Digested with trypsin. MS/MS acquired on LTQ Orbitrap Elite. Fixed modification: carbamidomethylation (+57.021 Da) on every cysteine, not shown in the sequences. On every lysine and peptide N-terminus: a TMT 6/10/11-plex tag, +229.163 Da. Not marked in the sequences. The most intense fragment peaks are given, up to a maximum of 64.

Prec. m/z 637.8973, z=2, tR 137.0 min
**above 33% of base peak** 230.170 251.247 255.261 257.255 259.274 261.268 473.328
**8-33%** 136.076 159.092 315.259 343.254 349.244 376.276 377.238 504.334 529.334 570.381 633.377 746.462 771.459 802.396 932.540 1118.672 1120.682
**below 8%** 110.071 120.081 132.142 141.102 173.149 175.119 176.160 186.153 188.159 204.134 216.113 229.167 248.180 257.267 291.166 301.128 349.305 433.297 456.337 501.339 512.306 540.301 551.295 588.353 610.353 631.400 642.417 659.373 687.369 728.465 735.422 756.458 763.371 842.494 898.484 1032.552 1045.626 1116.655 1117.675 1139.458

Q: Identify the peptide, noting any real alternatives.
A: LWLEAGK - 99%

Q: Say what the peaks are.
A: 159.092 imm(W) | 230.170 tag ion | 315.259 a(1) | 343.254 b(1) | 376.276 y(1) | 433.297 y(2) | 501.339 a(2) | 504.334 y(3) | 529.334 b(2) | 633.377 y(4) | 642.417 b(3) | 746.462 y(5) | 771.459 b(4) | 842.494 b(5) | 932.540 y(6)